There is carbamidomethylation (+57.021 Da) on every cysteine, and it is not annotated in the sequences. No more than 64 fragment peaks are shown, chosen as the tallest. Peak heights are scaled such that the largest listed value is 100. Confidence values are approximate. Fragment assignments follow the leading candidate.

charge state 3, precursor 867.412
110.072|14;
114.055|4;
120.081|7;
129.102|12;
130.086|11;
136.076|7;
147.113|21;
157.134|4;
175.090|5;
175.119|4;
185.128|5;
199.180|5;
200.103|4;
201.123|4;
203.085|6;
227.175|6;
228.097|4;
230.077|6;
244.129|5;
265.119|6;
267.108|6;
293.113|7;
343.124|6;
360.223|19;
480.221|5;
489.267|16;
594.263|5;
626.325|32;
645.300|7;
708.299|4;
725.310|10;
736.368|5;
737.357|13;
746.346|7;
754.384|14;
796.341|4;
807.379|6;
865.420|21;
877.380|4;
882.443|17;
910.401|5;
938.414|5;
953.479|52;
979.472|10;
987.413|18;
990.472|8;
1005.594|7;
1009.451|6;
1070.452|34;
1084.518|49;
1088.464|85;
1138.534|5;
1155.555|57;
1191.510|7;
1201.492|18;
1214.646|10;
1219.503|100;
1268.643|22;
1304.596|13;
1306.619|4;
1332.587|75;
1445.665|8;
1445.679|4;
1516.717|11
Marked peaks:
m/z 147.113: y1 +K
m/z 360.223: y4 +GGV
m/z 489.267: y5 +E
m/z 626.325: y6 +H
m/z 754.384: y7 +Q
m/z 882.443: y8 +Q
m/z 953.479: y9 +A
m/z 1084.518: y10 +M
m/z 1155.555: y11 +A
m/z 1268.643: y12 +L
m/z 114.055: b1 +(ac)-A
m/z 228.097: b2 +N
m/z 343.124: b3 +D
m/z 987.413: b8
m/z 1088.464: b9 +T
m/z 1219.503: b10 +M
m/z 1332.587: b11 +L
m/z 1445.679: b12 +L
m/z 1516.717: b13 +A
m/z 129.102: y1-18
m/z 130.086: y1-17
m/z 736.368: y7-18
m/z 737.357: y7-17
m/z 865.420: y8-17
m/z 1138.534: y11-17
m/z 708.299: b6-17
m/z 1070.452: b9-18
m/z 1201.492: b10-18
m/z 200.103: a2
m/z 1191.510: a10
m/z 1304.596: a11
m/z 157.134: internal-LA-28
m/z 175.090: internal-AM-28
m/z 185.128: internal-LA
m/z 199.180: internal-LL-28
m/z 203.085: internal-AM
m/z 227.175: internal-LL
m/z 230.077: internal-ND
m/z 267.108: internal-HE
m/z 645.300: internal-PERFD
m/z 746.346: internal-PERFDT
m/z 110.072: imm. H
m/z 120.081: imm. F
Match: (ac)-ANDPERFDTMLLAMAQQHEGGVK (99%)
Chemical formula: C110H174N32O37S2
Observed mass: 2599.214 Da
Order not fixed by the main ion series: P4-D8, G20-V22

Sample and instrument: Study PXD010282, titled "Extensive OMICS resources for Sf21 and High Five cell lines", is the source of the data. Species listed for the study: Spodoptera frugiperda and Trichoplusia ni. Experimental condition: strain: Sf21; material: cells; extract: tryptic peptides, high pH reversed-phase prefractionated; method: MaxQuant Andromeda peak list, HCD FTMS. Proteins were cut into peptides with trypsin. Peaks come from MaxQuant's processed lists, in which most multiply charged fragments are given as 1+.